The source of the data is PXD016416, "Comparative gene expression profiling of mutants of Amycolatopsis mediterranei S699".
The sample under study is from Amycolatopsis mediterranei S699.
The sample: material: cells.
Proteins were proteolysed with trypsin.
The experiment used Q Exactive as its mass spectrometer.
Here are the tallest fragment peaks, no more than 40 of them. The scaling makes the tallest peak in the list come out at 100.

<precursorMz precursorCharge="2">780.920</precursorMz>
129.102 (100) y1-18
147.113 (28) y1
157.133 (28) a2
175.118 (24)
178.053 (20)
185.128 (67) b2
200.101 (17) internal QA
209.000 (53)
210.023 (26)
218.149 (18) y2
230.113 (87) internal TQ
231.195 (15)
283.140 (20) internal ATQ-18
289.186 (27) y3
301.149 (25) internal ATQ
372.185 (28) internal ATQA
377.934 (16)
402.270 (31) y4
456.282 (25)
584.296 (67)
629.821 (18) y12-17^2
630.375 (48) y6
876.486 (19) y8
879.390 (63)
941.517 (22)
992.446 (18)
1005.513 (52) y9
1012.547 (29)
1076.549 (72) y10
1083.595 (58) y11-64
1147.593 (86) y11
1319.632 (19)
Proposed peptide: IATQAAEM(ox)VVELAAK
P(correct): 0.99
Calculated mass: 1559.8229 Da | Bond coverage: 10 of 14 | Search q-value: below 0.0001 | From protein: 2-isopropylmalate synthase (leuA, A0A9R0P722) | Precursor neutral mass: 1559.825 Da